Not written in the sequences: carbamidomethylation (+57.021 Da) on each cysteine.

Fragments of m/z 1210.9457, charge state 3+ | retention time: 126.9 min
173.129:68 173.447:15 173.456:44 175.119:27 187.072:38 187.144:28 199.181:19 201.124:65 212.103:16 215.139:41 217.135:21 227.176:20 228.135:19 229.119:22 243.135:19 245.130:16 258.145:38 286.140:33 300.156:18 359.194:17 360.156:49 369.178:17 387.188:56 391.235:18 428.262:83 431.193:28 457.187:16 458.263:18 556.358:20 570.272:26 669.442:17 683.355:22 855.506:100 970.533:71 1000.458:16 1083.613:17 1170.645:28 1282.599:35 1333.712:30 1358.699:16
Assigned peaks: 175.119 = y1 +R, 428.262 = y4 +PGV, 556.358 = y5 +K, 669.442 = y6 +I, 855.506 = y8 +GE, 970.533 = y9 +N[+0.9840], 1083.613 = y10 +I, 1170.645 = y11 +S, 1333.712 = y12 +Y, 201.124 = b2 +SI, 258.145 = b3 +G, 387.188 = b4 +E, 391.235 = y7-NH3++, 369.178 = b4-H2O, 173.129 = a2, 359.194 = a4, 187.072 = int. GE, 199.181 = int. LL-CO, 215.139 = int. EI-CO, 217.135 = int. PF-CO, 227.176 = int. LL, 228.135 = int. NI, 229.119 = int. EV, 243.135 = int. EI, 245.130 = int. PF, 286.140 = int. GEV, 300.156 = int. IGE, 360.156 = int. PFD, 431.193 = int. PFDA, 457.187 = int. PCGAA, 570.272 = int. PCGAAL
Peptide: SIGEVPFDAPCGAALLLMNNNIYSIN[+0.9840]GEIKPGVR (90%)
Theoretical neutral mass: 3629.8222 Da
Explained intensity: 83%
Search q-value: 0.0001
From protein: Cyclically-permuted mutarotase family protein (HMPREF0397_0509, D5RBC4)
Species: Fusobacterium nucleatum

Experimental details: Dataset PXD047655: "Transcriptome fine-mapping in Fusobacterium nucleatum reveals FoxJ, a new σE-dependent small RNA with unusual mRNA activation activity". Material from Fusobacterium nucleatum subsp. nucleatum ATCC 23726 was analysed. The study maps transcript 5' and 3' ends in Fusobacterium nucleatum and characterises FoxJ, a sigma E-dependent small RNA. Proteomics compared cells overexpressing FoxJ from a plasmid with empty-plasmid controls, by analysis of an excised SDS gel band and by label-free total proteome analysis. Sample details: strain: ATCC 23726; material: cells; genome: NZ_CP028109.1. The protein sample was treated with trypsin for digestion. The instrument was Orbitrap Fusion, and the fragmentation method was HCD.